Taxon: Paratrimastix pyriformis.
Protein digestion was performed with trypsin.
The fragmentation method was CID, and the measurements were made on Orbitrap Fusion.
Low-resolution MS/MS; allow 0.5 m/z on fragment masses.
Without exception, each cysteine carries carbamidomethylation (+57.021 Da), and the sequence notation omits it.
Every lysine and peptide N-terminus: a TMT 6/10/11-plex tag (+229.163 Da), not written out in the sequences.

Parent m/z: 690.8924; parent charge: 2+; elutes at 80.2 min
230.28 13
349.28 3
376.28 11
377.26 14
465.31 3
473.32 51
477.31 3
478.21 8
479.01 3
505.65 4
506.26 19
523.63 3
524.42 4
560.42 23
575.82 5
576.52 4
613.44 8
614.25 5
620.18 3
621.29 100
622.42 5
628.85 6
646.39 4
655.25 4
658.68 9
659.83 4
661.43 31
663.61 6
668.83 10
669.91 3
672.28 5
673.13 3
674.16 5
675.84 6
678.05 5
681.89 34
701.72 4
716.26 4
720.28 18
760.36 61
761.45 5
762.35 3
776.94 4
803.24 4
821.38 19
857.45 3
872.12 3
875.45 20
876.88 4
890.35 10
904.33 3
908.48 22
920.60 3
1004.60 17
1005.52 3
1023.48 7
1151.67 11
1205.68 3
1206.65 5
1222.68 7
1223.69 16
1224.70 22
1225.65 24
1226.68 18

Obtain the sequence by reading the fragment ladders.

The uncharged mass of the precursor at m/z 690.8924 (2+) is 1379.770 Da.

y ladder (C-terminus first), start = water + proton (19.018):
y1 376.28: +357.26 = K(+229.16)
y2 473.32: +97.04 = P
y3 560.42: +87.10 = S
y4 661.43: +101.01 = T
y5 760.36: +98.93 = V
y6 875.45: +115.09 = D
y7 1004.60: +129.15 = E
How far from the last y ion to MH+? 376.18 = F with the terminal +229.16

Reading from the N-terminal end, the b series starts at a proton (1.007):
b1 377.26: +376.25 = F with the terminal +229.16
b2 506.26: +129.00 = E
b3 621.29: +115.03 = D
b4 720.28: +98.99 = V
b5 821.38: +101.10 = T
b6 908.48: +87.10 = S
b7 1005.52: +97.04 = P
Last b ion to MH+ minus water: 357.25 = K(+229.16)

The matching peptide is FEDVTSPK; 1379.770 Da is its calculated mass.

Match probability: 99%
Fragment ions: 621.29 [b3]; 760.36 [y5]; 473.32 [y2]; 681.89 [precursor-18(2+)]; 661.43 [y4]; 560.42 [y3]; 908.48 [b6]; 875.45 [y6]; 506.26 [b2]; 821.38 [b5]; 720.28 [b4]; 1004.60 [y7]; 377.26 [b1]; 376.28 [y1]; 890.35 [b6-18]; 478.21 [a2]; 761.45 [y5+i]; 622.42 [b3+i]; 349.28 [a1]; 857.45 [y6-18]; 1005.52 [b7]